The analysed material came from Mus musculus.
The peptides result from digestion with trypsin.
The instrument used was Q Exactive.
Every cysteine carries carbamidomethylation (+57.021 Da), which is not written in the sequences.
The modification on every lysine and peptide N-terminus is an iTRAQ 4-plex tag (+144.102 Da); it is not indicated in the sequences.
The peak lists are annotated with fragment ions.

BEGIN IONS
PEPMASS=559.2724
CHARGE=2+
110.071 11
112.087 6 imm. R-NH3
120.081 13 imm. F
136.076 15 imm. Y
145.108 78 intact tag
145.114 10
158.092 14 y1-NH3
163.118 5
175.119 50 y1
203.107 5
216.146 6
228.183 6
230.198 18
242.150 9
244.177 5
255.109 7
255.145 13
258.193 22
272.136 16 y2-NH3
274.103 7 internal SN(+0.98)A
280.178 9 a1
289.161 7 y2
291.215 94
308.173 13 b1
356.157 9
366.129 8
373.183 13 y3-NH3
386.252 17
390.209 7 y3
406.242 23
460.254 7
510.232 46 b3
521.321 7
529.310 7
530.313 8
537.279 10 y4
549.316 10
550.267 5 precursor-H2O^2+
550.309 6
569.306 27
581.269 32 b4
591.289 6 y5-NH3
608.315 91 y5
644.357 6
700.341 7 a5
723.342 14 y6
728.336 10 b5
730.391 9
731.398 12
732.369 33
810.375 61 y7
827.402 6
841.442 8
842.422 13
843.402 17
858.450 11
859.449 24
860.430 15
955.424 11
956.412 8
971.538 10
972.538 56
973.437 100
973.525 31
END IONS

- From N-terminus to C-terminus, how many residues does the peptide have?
  Its length is 8 residues.

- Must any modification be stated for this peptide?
  Yep: deamidation on N3.

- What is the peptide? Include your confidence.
  YSN(+0.98)AFTNR
Confidence in the match: confident

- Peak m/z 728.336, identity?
  Assignment for m/z 728.336: b5, i.e. the first 5 residues (YSNAF), charge 1+.

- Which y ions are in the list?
  y1, y2, y3, y4, y5, y6 and y7.